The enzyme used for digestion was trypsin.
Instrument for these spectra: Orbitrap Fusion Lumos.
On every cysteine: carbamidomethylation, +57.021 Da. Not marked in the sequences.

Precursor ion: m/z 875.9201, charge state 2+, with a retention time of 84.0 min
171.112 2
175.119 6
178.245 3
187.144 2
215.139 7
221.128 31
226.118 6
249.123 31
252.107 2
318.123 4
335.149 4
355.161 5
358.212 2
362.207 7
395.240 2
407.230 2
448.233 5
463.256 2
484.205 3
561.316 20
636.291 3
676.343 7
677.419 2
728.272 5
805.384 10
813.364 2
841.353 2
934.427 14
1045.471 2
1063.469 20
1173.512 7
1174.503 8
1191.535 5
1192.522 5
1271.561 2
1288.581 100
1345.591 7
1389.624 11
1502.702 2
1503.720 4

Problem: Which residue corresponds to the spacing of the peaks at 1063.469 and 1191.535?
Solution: A difference of 128.066 is observed; it matches glutamine (Q), residue mass 128.059.

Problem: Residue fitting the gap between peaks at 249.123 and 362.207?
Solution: Gap of 113.084 observed, consistent with residue mass 113.084 for leucine or isoleucine (L/I).

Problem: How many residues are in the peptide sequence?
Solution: Number of residues: 14.

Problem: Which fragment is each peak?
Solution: 175.12 (y1 +R), 335.15 (y2 +C), 448.23 (y3 +I), 561.32 (y4 +L), 676.34 (y5 +D), 805.38 (y6 +E), 934.43 (y7 +E), 1063.47 (y8 +E), 1191.54 (y9 +Q), 1288.58 (y10 +P), 1389.62 (y11 +T), 1502.70 (y12 +L), 249.12 (b2 +TF), 362.21 (b3 +L), 463.26 (b4 +T), 318.12 (y2-NH3), 1174.50 (y9-NH3), 1271.56 (y10-NH3), 221.13 (a2), 187.14 (internal-LT-CO), 215.14 (internal-LT), 226.12 (internal-PQ), 355.16 (internal-PQE), 484.21 (internal-PQEE), 728.27 (internal-PQEEED)

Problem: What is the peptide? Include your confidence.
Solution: TFLTPQEEEDLICR
Posterior probability: 0.99

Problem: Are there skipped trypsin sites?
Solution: Count: 0.

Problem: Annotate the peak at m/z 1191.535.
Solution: m/z 1191.535 is due to y9, that is, the last 9 residues (QEEEDLICR), charge 1+.

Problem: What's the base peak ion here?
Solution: At m/z 1288.581: y10, corresponding to the last 10 residues (PQEEEDLICR), charge 1+.

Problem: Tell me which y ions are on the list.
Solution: y1, y2, y3, y4, y5, y6, y7, y8, y9, y10, y11 and y12.